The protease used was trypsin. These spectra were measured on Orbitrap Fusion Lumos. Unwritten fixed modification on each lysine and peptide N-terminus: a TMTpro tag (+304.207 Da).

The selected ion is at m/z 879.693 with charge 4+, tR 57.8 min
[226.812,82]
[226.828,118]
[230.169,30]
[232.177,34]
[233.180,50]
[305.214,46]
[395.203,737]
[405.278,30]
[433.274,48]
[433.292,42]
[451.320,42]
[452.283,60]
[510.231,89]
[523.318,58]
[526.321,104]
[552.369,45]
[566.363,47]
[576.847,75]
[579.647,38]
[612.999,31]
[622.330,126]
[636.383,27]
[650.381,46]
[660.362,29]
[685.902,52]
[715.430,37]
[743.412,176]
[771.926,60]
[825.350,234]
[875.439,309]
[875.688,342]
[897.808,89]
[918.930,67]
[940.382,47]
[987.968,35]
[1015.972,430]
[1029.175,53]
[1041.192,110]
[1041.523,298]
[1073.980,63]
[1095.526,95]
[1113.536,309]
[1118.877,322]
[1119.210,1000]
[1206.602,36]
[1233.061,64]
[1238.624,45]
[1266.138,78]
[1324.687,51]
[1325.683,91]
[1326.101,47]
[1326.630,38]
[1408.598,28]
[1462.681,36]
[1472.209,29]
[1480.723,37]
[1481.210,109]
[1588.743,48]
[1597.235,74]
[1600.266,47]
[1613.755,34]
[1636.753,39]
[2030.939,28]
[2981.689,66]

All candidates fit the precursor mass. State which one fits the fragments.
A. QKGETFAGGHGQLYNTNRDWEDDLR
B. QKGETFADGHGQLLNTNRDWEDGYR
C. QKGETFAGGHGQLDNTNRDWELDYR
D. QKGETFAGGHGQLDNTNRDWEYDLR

B: QKGETFADGHGQLLNTNRDWEDGYR.

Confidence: firm, 99%
Peak assignments: 305.214 -> intact tag, 395.203 -> y3, 405.278 -> a1, 433.274 -> b1, 433.292 -> b2++, 510.231 -> y4, 526.321 -> b4++, 576.847 -> b5++, 579.647 -> b11+++, 622.330 -> b12+++, 650.381 -> b6++, 685.902 -> b7++, 743.412 -> b8++, 771.926 -> b9++, 825.350 -> y6, 875.439 -> prec-NH3++++, 875.688 -> prec-NH3++++ isotope, 897.808 -> b19+++, 918.930 -> y15++, 940.382 -> y7, 1015.972 -> y17++, 1041.192 -> b22+++, 1041.523 -> b22+++ isotope, 1233.061 -> y21++, 1326.101 -> y23++, 1408.598 -> y11-NH3, 2030.939 -> y17